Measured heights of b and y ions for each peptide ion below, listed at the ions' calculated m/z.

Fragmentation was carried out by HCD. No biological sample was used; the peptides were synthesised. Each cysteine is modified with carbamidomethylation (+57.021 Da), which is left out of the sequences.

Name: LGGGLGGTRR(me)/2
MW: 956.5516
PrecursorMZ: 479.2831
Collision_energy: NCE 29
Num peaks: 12
171.113 220 b2
189.135 999 y1
228.134 90 b3
280.667 80 y5++
285.156 330 b4
394.230 370 y8++
422.741 669 y9++
503.305 370 y4
560.326 310 y5
769.432 500 b9
787.453 350 y8
844.475 90 y9

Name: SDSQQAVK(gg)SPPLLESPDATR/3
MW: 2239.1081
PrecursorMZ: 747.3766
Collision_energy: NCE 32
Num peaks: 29
175.119 40 y1
203.066 120 b2
276.167 10 y2
280.145 50 y5++
290.098 40 b3
323.661 20 y6++
347.204 170 y3
418.157 50 b4
462.231 40 y4
546.215 90 b5
549.793 110 y10++
559.283 320 y5
571.775 20 b10++
598.320 999 y11++
617.253 140 b6
641.836 10 y12++
646.315 470 y6
716.321 100 b7
762.904 20 y13++
775.358 529 y7
812.439 20 y14++
888.442 390 y8
958.459 30 b8
1001.526 140 y9
1045.491 60 b9
1098.579 390 y10
1195.632 240 y11
1282.664 110 y12
1352.680 20 b12

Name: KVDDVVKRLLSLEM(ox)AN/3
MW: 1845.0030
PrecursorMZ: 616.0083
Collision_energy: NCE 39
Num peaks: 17
133.061 652 y1
204.098 194 y2
228.171 139 b2
343.198 208 b3
351.133 69 y3
458.225 222 b4
470.782 42 b8++
527.324 97 b9++
557.293 125 b5
583.866 222 b10++
627.382 347 b11++
656.361 97 b6
683.924 458 b12++
748.446 999 b13++
784.456 28 b7
821.963 139 b14++
1166.726 42 b10

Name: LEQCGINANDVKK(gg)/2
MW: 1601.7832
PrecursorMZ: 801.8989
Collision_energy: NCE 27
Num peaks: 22
243.134 240 b2
261.156 430 y1
371.193 310 b3
389.251 599 y2
488.319 270 y3
531.223 150 b4
588.245 180 b5
603.346 130 y4
671.825 330 b12++
680.836 519 y11++
701.329 210 b6
717.389 320 y5
745.357 190 y12++
788.426 410 y6
815.372 60 b7
886.409 70 b8
902.469 999 y7
1015.553 140 y8
1072.575 689 y9
1115.479 120 b10
1214.547 70 b11
1232.605 450 y10

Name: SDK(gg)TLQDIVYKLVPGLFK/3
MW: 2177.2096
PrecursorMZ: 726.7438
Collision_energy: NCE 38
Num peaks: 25
147.113 160 y1
203.066 50 b2
294.181 260 y2
407.265 40 y3
445.204 150 b3
451.297 30 y8++
464.287 60 y4
532.829 40 y9++
546.252 50 b4
561.340 999 y5
638.905 20 y11++
659.336 30 b5
660.408 180 y6
696.419 40 y12++
760.448 50 y13++
773.492 220 y7
816.990 70 y14++
867.514 70 y15++
901.587 180 y8
902.421 70 b7
1015.505 30 b8
1064.650 210 y9
1163.719 100 y10
1391.830 50 y12
1519.888 20 y13

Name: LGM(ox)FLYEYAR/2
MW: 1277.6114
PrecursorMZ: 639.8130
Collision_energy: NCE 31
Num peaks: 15
171.113 110 b2
175.119 100 y1
246.156 70 y2
318.148 350 b3
409.219 190 y3
465.217 100 b4
538.262 300 y4
554.760 40 y8++
578.301 30 b5
583.271 10 y9++
701.325 999 y5
814.409 609 y6
961.478 729 y7
1108.513 30 y8
1165.535 150 y9

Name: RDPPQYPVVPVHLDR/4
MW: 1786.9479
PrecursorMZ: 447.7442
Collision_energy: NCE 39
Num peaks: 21
175.119 359 y1
185.098 11 b3++
233.624 56 b4++
270.648 202 y4++
272.135 719 b2
290.146 45 y2
320.182 34 y5++
344.538 22 y9+++
368.709 281 y6++
369.188 752 b3
403.230 146 y3
418.243 56 y7++
466.241 22 b4
540.289 281 y4
594.299 606 b5
639.357 101 y5
736.410 999 y6
757.363 45 b6
835.478 213 y7
934.547 79 y8
1031.600 22 y9

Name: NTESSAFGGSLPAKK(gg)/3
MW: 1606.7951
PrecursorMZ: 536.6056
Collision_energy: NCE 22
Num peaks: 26
216.098 120 b2
261.156 20 y1
279.174 230 y4++
335.716 40 y5++
345.140 20 b3
389.251 30 y2
407.743 20 y7++
432.173 20 b4
436.253 20 y8++
460.288 20 y3
509.788 40 y9++
545.306 20 y10++
557.341 999 y4
588.822 30 y11++
590.242 40 b6
632.338 80 y12++
670.425 60 y5
696.859 130 y13++
737.310 30 b7
747.383 40 y14++
757.457 30 y6
814.478 30 y7
851.353 20 b9
871.500 60 y8
938.385 90 b10
1018.568 10 y9

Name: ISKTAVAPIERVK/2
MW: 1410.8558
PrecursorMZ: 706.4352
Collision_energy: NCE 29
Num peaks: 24
147.113 50 y1
201.123 40 b2
329.218 200 b3
402.282 80 y3
430.266 230 b4
456.287 20 y8++
501.303 190 b5
531.325 40 y4
542.330 70 y10++
583.848 50 b11++
600.372 280 b6
606.377 509 y11++
633.382 90 b12++
644.409 20 y5
649.893 360 y12++
671.409 290 b7
741.462 999 y6
812.499 959 y7
911.567 599 y8
982.604 589 y9
1010.588 20 b10
1083.652 699 y10
1211.747 40 y11
1298.779 20 y12

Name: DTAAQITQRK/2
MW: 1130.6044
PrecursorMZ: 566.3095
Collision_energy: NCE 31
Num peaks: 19
147.113 402 y1
217.082 348 b2
288.119 521 b3
303.214 119 y2
359.156 467 b4
387.235 163 y6++
422.754 640 y7++
431.272 174 y3
458.272 597 y8++
487.215 228 b5
508.796 532 y9++
532.320 890 y4
600.299 109 b6
645.404 923 y5
701.346 54 b7
773.463 999 y6
844.500 684 y7
915.537 423 y8
985.506 76 b9

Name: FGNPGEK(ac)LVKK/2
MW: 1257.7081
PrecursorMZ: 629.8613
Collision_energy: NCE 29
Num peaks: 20
147.113 120 y1
205.097 220 b2
275.208 110 y2
319.140 310 b3
374.276 40 y3
422.269 30 y7++
470.795 999 y8++
487.360 40 y4
527.816 280 y9++
556.327 200 y10++
657.466 80 y5
772.362 10 b7
786.508 50 y6
843.530 140 y7
885.446 30 b8
940.583 899 y8
984.515 40 b9
1054.625 40 y9
1111.647 60 y10
1112.610 20 b10